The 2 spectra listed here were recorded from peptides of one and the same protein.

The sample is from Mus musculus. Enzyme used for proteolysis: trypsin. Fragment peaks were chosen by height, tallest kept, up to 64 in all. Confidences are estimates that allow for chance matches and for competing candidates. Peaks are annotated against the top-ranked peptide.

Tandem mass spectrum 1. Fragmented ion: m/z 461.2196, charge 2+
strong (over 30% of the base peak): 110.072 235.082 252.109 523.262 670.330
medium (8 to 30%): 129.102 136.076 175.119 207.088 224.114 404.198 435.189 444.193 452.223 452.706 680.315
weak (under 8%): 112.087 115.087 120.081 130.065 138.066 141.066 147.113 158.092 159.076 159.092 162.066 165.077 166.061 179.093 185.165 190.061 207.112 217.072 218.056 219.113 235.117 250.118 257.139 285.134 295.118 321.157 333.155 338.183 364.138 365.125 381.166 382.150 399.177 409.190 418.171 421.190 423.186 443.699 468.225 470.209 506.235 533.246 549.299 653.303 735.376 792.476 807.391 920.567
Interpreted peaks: 175.12 y1 +R | 338.18 y2 +Y | 452.22 y3 +N | 523.26 y4 +A | 670.33 y5 +F | 807.39 y6 +H | 404.20 y6 2+ | 252.11 b2 +NH | 399.18 b3 +F | 470.21 b4 +A | 158.09 y1-NH3 | 321.16 y2-NH3 | 506.24 y4-NH3 | 653.30 y5-NH3 | 235.08 b2-NH3 | 381.17 b3-H2O | 382.15 b3-NH3 | 224.11 a2 | 452.71 prec-NH3 2+ | 219.11 internal FA | 257.14 internal HF-CO | 285.13 internal HF | 333.16 internal FAN | 110.07 imm. H | 112.09 imm. R-NH3 | 120.08 imm. F | 136.08 imm. Y
Putative IDs: {"NHFANYR": "99%"}

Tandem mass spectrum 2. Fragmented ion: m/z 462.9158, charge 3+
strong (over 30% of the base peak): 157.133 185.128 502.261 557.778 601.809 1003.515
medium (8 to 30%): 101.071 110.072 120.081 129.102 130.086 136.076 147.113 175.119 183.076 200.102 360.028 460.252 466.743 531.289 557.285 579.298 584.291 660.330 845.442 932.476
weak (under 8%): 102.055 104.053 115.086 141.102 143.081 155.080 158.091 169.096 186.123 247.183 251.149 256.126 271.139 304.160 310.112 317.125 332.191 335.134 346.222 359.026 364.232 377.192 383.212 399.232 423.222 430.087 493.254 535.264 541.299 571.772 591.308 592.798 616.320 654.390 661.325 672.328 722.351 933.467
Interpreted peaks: 175.12 y1 +R | 304.16 y2 +E | 460.25 y4 +GV | 531.29 y5 +A | 660.33 y6 +E | 845.44 y7 +K[Carbamidomethyl] | 423.22 y7 2+ | 932.48 y8 +S | 466.74 y8 2+ | 1003.52 y9 +A | 502.26 y9 2+ | 601.81 y11 2+ +AQ | 185.13 b2 +AI | 158.09 y1-NH3 | 493.25 y9-H2O 2+ | 557.29 y10-H2O 2+ | 557.78 y10-NH3 2+ | 592.80 y11-H2O 2+ | 157.13 a2 | 200.10 internal AQ | 271.14 internal AQA | 101.07 imm. Q | 102.06 imm. E
Putative IDs: {"AIAQASK[Carbamidomethyl]EAGVER": "90%"}

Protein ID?
NADH dehydrogenase [ubiquinone] 1 alpha subcomplex subunit 9, mitochondrial (Ndufa9, Q9DC69).

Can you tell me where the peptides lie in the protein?
AIAQASKEAGVER (151-163), NHFANYR (215-221).

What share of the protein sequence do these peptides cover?
Sequence coverage: 20/377 residues, 5%.